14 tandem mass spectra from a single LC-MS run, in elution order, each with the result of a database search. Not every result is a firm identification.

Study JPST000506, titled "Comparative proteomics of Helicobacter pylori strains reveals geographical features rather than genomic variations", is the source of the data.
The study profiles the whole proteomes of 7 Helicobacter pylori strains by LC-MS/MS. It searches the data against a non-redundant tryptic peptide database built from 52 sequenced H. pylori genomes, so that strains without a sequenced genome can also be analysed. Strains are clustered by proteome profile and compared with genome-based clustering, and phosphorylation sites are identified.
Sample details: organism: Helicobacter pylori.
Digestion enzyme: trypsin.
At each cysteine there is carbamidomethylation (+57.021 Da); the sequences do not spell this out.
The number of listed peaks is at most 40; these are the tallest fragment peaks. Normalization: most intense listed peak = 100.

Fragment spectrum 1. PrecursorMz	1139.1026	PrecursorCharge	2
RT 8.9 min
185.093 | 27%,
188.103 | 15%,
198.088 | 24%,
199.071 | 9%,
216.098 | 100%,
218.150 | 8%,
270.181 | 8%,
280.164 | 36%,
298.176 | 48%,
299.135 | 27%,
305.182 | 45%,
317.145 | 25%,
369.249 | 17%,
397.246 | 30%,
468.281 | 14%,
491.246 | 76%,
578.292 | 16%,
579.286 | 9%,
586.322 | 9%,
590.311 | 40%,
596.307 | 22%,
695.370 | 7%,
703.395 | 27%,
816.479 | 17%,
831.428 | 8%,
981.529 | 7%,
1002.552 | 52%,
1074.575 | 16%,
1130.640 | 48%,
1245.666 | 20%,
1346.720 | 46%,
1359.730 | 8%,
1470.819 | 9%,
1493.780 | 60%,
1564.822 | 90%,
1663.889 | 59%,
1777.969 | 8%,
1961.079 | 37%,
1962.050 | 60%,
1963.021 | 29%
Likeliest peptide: NTTPSIVAFTDKGEILVGESAK (99%)
Fragment matches: internal PS = 185.093, a2 = 188.103, b2-H2O = 198.088, b2-NH3 = 199.071, b2 = 216.098, y2 = 218.150, internal LVG = 270.181, internal PSI-H2O = 280.164, internal PSI = 298.176, b3-H2O = 299.135, y3 = 305.182, b3 = 317.145, internal PSIV = 397.246, internal PSIVA = 468.281, y5 = 491.246, y6 = 590.311, b6-H2O = 596.307, b7-H2O = 695.370, y7 = 703.395, y8 = 816.479, y10 = 1002.552, y11 = 1130.640, y12 = 1245.666, y13 = 1346.720, y14 = 1493.780, y15 = 1564.822, y16 = 1663.889

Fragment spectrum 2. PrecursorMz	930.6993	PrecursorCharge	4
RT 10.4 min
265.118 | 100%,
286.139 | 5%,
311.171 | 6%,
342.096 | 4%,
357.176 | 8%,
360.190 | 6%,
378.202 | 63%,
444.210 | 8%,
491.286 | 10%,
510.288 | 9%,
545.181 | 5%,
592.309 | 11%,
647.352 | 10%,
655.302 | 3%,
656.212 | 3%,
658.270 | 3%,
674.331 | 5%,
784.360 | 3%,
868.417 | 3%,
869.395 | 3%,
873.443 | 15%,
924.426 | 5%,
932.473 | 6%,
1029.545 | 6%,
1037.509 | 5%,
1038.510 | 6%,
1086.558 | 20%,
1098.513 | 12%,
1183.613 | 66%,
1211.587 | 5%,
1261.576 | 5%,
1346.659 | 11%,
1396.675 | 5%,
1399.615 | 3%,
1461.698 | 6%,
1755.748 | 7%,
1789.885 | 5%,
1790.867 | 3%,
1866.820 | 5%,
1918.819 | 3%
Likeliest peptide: TYLLQDDEGQITESHSISAGLDYPGVGPEHSYLK (90%)
Fragment matches: b2 = 265.118, internal GLD = 286.139, internal PGVG = 311.171, internal LQD = 357.176, b3-H2O = 360.190, b3 = 378.202, b4 = 491.286, y4 = 510.288, y11^2 = 592.309, y5 = 647.352, y7 = 873.443, y9 = 1029.545, y10 = 1086.558, y11 = 1183.613, y12 = 1346.659, y13 = 1461.698, y17 = 1789.885

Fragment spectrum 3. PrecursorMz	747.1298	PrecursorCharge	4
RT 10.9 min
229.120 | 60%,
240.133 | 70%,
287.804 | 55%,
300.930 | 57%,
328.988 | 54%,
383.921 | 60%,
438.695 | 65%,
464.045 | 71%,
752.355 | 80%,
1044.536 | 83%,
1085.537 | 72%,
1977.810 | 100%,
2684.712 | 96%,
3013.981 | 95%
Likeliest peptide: IDYYLHHSLM[Oxidation]LVTALNPHVGYENAAK (60%); none of these (40%)
Fragment matches: b2 = 229.120, y7 = 752.355, y10 = 1085.537

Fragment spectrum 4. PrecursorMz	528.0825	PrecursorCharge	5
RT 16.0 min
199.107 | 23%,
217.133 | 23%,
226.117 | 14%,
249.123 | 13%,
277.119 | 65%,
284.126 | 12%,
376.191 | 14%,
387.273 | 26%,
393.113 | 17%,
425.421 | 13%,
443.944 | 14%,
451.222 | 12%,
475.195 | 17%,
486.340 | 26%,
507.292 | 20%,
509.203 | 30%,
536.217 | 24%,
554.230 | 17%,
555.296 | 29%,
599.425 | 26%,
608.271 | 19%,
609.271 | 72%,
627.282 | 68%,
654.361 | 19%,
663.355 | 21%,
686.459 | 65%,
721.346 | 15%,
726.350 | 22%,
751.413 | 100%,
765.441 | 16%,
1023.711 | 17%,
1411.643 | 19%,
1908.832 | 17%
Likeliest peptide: FEVISYIPGEGHNLQEHSIVLVR (90%)
Fragment matches: a2 = 249.123, b2 = 277.119, internal PGE = 284.126, b3 = 376.191, y3 = 387.273, y4 = 486.340, y5 = 599.425, y6 = 686.459, y13^2 = 751.413

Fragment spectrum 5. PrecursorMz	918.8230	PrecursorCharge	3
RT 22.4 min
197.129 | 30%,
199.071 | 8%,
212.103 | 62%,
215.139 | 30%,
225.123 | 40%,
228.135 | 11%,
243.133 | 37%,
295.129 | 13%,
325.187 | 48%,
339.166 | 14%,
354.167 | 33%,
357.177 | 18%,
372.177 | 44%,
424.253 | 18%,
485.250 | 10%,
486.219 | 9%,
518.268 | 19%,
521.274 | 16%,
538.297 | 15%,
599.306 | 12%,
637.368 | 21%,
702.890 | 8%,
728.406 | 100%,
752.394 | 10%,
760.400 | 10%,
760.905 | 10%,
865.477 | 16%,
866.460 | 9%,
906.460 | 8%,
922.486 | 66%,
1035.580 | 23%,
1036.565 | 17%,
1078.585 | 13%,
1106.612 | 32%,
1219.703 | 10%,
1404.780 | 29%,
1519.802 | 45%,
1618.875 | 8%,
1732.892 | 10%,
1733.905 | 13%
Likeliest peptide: ELELNPDIVNVNGGAIAIGHPIGASGAR (90%)
Fragment matches: internal NP = 212.103, a2 = 215.139, b2-H2O = 225.123, internal LN = 228.135, b2 = 243.133, internal LNP = 325.187, internal ELN-H2O = 339.166, b3-H2O = 354.167, internal ELN = 357.177, b3 = 372.177, y6 = 518.268, b5 = 599.306, y16^2 = 702.890, y8 = 728.406, y9 = 865.477, y19^2 = 866.460, b8-H2O = 906.460, y10 = 922.486, y11 = 1035.580, y23^2 = 1078.585, y12 = 1106.612, y13 = 1219.703, y16 = 1404.780

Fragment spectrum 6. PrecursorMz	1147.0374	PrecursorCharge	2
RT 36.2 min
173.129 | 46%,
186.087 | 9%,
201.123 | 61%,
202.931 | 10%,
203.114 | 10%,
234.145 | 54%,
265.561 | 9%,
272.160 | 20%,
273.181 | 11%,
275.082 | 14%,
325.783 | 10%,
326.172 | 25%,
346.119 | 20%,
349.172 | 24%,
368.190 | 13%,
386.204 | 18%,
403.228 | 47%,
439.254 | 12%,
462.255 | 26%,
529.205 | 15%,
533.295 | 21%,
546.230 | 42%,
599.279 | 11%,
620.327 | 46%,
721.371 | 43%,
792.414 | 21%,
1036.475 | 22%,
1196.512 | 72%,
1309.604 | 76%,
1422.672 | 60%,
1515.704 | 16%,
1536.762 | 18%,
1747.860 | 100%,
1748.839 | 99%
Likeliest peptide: SLANCPDLLLCDEATSALDSK (99%)
Fragment matches: a2 = 173.129, internal AN = 186.087, b2 = 201.123, y2 = 234.145, b3 = 272.160, internal NC = 275.082, internal PDL = 326.172, internal ANC = 346.119, y3 = 349.172, b4-H2O = 368.190, b4 = 386.204, internal PDLL = 439.254, y4 = 462.255, b5-NH3 = 529.205, y5 = 533.295, b5 = 546.230, y6 = 620.327, y7 = 721.371, y8 = 792.414, y10 = 1036.475, y11 = 1196.512, y12 = 1309.604, y13 = 1422.672, y16 = 1747.860

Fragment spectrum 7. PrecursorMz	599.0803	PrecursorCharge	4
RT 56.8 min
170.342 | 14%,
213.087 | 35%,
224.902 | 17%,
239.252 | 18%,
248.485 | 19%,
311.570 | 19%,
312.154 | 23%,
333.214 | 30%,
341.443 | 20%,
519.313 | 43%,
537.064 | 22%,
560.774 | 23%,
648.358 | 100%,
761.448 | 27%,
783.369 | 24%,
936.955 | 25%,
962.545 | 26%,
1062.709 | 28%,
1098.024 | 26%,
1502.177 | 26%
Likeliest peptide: GKIEFLAQGTLYPDVIESVSVK (60%); none of these (40%)
Fragment matches: internal PDV = 312.154, y3 = 333.214, y5 = 519.313, y6 = 648.358, y7 = 761.448

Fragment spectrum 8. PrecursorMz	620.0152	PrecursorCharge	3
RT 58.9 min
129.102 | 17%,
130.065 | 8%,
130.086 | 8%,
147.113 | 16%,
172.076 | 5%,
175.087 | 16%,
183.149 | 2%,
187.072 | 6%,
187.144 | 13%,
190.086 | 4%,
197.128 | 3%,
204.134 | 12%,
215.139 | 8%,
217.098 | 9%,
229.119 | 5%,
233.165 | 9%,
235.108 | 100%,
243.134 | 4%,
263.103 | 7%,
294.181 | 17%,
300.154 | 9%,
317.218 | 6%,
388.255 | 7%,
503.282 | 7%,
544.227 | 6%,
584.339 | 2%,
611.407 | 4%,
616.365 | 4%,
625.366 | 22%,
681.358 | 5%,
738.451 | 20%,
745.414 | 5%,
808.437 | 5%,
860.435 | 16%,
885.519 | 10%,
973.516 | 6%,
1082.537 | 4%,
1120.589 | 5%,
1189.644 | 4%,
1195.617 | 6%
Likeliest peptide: KQAPSIIFIDEIDAIGK (99%)
Fragment matches: y1-H2O = 129.102, y1-NH3 = 130.086, y1 = 147.113, y2 = 204.134, internal IDA = 300.154, y3 = 317.218, y4 = 388.255, y5 = 503.282, y6 = 616.365, b6 = 625.366, b7 = 738.451, y7 = 745.414, y8 = 860.435, b8 = 885.519, y9 = 973.516, y10 = 1120.589

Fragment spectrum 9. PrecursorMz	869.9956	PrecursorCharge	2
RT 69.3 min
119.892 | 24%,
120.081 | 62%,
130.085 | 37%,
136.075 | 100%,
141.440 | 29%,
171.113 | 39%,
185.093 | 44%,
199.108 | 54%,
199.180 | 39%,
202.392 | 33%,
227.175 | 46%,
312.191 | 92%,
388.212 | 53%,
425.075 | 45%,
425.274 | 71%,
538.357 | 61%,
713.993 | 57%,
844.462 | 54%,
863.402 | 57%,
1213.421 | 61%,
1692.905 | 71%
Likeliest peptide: TPLLLLDEPTSALDLK (90%)
Fragment matches: y1-NH3 = 130.085, a2 = 171.113, b2 = 199.108, b3 = 312.191, b4 = 425.274, b5 = 538.357, y8 = 844.462

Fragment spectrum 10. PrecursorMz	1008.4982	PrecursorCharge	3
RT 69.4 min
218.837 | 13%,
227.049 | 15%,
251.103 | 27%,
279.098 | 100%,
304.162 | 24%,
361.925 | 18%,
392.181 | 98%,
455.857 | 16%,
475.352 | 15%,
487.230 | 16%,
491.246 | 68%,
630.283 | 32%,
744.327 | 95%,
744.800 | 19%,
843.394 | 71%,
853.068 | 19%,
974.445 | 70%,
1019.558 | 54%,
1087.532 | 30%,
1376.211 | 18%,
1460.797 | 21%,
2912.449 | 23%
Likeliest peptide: DYLVVATTRPETLFGDSALMVNPNDER (45%); DYLVVATTRPETLFGDSAIMVNPNDER (45%)
Fragment matches (top candidate): a2 = 251.103, b2 = 279.098, y2 = 304.162, b3 = 392.181, b4 = 491.246, y5 = 630.283, y6 = 744.327, y7 = 843.394, y8 = 974.445, b9 = 1019.558, y9 = 1087.532

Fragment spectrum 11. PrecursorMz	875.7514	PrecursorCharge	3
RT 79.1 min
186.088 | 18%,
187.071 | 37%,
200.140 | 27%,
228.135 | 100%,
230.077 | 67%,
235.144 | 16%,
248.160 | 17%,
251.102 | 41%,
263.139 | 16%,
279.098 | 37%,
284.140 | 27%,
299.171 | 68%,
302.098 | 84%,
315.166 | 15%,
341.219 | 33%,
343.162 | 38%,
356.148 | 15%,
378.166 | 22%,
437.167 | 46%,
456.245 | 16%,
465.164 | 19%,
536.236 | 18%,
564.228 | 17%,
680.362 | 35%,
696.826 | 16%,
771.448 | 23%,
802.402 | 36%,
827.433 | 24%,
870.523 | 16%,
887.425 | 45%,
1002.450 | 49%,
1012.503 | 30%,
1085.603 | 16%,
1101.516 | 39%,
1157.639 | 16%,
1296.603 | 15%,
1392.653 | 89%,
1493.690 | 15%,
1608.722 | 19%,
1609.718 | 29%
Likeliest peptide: GEDYVLNLIDTPGHVDFSYEVSR (90%)
Fragment matches: b2 = 187.071, b3 = 302.098, internal LNL = 341.219, internal DYV = 378.166, a4 = 437.167, internal NLID = 456.245, b4 = 465.164, a5 = 536.236, b5 = 564.228, y12^2 = 696.826, y7 = 887.425, y8 = 1002.450, y9 = 1101.516, y12 = 1392.653, y13 = 1493.690, y14 = 1608.722, y14 isotope = 1609.718

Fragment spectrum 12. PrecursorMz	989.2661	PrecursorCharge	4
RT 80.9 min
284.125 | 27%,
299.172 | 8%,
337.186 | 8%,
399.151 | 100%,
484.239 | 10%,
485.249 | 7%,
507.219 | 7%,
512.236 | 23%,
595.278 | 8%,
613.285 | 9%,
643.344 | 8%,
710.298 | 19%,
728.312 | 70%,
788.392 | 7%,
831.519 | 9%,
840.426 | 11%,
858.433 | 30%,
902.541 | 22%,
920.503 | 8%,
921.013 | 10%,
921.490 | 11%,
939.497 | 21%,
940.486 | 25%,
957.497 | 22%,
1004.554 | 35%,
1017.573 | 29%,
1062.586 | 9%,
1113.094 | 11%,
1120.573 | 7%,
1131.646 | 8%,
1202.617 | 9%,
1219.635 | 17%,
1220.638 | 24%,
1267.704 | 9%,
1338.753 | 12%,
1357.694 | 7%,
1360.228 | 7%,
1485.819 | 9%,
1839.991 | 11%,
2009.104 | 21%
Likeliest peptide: NGSITSVQAVYVPADDLTDPAPASVFAHLDATTVLNRK (90%)
Fragment matches: internal PAD = 284.125, internal VQA = 299.172, internal PAPA = 337.186, internal PADD = 399.151, internal PADDL = 512.236, internal PADDLT = 613.285, y7 = 831.519, b9-H2O = 840.426, b9 = 858.433, y8 = 902.541, y17^2 = 920.503, y17^2 isotope = 921.013, b10-H2O = 939.497, b10-NH3 = 940.486, b10 = 957.497, y19^2 = 1004.554, y9 = 1017.573, b11 = 1120.573, b12-NH3 = 1202.617, b12 = 1219.635, b12 isotope = 1220.638, y11 = 1267.704, y12 = 1338.753, y13 = 1485.819, y17 = 1839.991

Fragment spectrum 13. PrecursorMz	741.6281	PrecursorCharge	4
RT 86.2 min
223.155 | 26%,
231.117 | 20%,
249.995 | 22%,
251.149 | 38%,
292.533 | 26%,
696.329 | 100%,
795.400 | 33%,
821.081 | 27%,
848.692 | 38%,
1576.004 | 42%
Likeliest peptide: HIGATTDVPAGDIGVGEREIGYLFGQYK (60%); none of these (40%)
Fragment matches: a2 = 223.155, b2 = 251.149, b7 = 696.329, b8 = 795.400

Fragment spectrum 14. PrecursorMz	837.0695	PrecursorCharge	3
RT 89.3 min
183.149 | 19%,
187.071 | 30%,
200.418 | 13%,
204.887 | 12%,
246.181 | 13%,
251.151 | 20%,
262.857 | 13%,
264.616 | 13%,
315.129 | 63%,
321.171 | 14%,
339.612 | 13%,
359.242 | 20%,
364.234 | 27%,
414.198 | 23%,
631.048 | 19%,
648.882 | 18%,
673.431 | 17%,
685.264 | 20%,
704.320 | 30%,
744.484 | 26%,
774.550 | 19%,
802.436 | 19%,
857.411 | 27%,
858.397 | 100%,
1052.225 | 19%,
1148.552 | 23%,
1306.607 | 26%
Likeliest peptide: DAQVLIFDEATSALDNNTEESVK (90%)
Fragment matches: b2 = 187.071, y2 = 246.181, b3 = 315.129, b4 = 414.198, y10 = 1148.552, y12 = 1306.607